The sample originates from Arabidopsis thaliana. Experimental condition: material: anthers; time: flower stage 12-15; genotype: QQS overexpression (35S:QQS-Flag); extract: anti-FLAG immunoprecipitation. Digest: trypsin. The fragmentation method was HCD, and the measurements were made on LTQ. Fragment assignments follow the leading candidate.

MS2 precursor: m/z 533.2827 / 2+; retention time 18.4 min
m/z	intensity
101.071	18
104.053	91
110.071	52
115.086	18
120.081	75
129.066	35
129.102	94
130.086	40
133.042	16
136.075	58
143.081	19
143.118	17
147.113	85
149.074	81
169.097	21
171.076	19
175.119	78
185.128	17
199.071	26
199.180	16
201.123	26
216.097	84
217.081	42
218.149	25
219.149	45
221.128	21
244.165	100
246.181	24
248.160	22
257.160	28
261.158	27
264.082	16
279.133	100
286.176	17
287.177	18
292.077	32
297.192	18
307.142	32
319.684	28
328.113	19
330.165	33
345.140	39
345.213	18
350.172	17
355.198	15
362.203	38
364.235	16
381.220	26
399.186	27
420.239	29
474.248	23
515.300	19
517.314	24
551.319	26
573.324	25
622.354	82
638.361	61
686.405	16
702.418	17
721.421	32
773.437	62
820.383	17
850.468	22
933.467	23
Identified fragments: {"y1-H2O": 129.102, "y1": 147.113, "b2": 216.097, "y6": 622.354, "immonium Y": 136.075, "y1-NH3": 130.086, "b3": 345.140, "y7": 721.421, "y2-NH3": 201.123, "b2-NH3": 199.071, "y5": 551.319, "y2": 218.149, "y9-NH3²⁺": 474.248, "y8": 850.468, "b3-NH3": 328.113}
Assignment: TNEVAGLYAK
Confidence: 0.99
Modifications: none
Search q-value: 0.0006
Neutral mass: 1064.551 Da
Order not shown by the fragments: T1-N2, G6-Y8